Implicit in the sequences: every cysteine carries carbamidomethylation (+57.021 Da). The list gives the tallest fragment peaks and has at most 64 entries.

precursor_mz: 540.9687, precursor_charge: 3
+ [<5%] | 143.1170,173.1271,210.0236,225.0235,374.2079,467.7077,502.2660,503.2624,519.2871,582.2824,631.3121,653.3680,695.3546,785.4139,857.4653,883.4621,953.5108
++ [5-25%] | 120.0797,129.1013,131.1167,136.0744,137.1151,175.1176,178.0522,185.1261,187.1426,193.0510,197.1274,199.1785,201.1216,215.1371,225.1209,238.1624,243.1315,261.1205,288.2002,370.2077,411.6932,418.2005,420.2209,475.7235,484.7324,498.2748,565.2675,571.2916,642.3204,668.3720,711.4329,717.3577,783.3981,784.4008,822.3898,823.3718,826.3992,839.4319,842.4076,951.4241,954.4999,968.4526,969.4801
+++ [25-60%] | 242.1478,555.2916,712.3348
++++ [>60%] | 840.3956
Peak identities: 555.2916: y6, 668.3720: y7, 783.3981: y8, 238.1624: b2, 498.2748: b4, 370.2077: b6(2+), 953.5108: b8, 137.1151: y1-H2O, 120.0797: y2-NH3(2+), 136.0744: Imm-Y
Matches:
1. TK[+8.0142]PYIQVDIGGGQTK[+8.0142], leaning
Neutral mass: 1619.884 Da

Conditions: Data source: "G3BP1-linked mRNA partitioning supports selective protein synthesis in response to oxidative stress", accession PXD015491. Species: Homo sapiens. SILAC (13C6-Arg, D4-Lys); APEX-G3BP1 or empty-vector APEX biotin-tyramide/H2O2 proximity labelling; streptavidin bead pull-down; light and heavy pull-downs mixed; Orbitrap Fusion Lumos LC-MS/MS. Experimental condition: strain: PC-3; material: cells; extract: streptavidin pull-down of APEX-biotinylated proteins; silac mix: light empty-vector APEX control and heavy APEX-G3BP1. Protease for the digest: trypsin. Instrument: Orbitrap Fusion Lumos; fragmentation: HCD.